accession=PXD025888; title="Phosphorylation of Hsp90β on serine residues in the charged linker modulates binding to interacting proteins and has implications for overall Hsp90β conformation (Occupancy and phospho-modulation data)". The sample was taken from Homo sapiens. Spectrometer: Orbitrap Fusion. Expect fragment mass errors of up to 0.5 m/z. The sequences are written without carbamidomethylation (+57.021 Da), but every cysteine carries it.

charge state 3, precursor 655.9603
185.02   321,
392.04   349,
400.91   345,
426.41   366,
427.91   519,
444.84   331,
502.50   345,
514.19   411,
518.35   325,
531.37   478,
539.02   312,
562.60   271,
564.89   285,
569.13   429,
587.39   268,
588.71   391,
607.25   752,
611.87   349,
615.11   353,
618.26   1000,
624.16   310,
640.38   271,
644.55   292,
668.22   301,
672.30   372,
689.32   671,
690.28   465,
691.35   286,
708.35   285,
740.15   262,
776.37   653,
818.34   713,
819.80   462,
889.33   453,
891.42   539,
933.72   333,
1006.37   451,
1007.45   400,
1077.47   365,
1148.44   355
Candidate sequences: {"YR(+10.01)GDTSQAADDSASTTGSR(+10.01)": 0.99}
Mods: a heavy SILAC label on R2 and a heavy SILAC label on R19 | Elemental formula: C63[13C]12H120N18[15N]8O35 | Calculated mass: 1964.8575 Da | Precursor error: +0.8 ppm | Matched intensity: 43%
Annotated peaks: 185.02: y1 | 531.37: y5 | 539.02: y11(2+) | 618.26: y6 | 672.30: b6-18 or y7-17 | 689.32: y7 | 776.37: y8 | 818.34: b7 | 819.80: b16(2+) | 889.33: b8 | 891.42: y9 or b18(2+) | 1006.37: y10 | 1077.47: y11 | 1148.44: y12